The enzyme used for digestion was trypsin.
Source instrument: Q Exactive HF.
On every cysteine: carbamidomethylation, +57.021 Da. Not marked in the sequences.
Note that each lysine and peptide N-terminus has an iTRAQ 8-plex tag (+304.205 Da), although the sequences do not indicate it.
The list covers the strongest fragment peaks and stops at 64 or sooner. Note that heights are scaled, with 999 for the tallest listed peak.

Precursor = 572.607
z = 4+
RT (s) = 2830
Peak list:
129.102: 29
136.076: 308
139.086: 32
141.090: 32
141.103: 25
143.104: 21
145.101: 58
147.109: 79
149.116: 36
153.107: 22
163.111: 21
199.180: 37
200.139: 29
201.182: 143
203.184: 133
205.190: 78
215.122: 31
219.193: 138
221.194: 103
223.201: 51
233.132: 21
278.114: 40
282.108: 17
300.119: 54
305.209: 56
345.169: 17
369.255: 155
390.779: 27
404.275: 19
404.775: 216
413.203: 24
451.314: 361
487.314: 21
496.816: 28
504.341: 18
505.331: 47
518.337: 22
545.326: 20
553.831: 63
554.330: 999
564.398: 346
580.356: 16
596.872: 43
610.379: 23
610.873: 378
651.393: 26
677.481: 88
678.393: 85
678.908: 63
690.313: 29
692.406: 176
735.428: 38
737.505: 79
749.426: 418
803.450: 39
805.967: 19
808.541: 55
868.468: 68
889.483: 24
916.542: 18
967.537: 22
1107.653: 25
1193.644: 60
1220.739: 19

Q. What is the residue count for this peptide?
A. 12 residues.

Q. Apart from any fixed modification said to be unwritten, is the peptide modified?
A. The answer is no.

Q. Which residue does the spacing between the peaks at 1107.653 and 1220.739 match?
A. The spacing comes out at 113.086. That corresponds to leucine or isoleucine (L/I), residue mass 113.084.

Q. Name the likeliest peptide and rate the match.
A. KAPSDLYNIILK, 99%

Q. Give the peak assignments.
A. 451.314 [y1], 564.398 [y2], 677.481 [y3], 737.505 [b1], 369.255 [b1^2], 808.541 [b2], 404.775 [b2^2], 496.816 [b4^2], 1107.653 [b5], 554.330 [b5^2], 1220.739 [b6], 610.873 [b6^2], 692.406 [b7^2], 749.426 [b8^2], 805.967 [b9^2], 545.326 [b5-18^2], 282.108 [internal PSD-18], 300.119 [internal PSD], 413.203 [internal PSDL], 136.076 [imm(Y)], 305.209 [cleaved tag]

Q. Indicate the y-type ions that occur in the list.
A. y1, y2 and y3.

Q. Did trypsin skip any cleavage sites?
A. 1, namely after K1.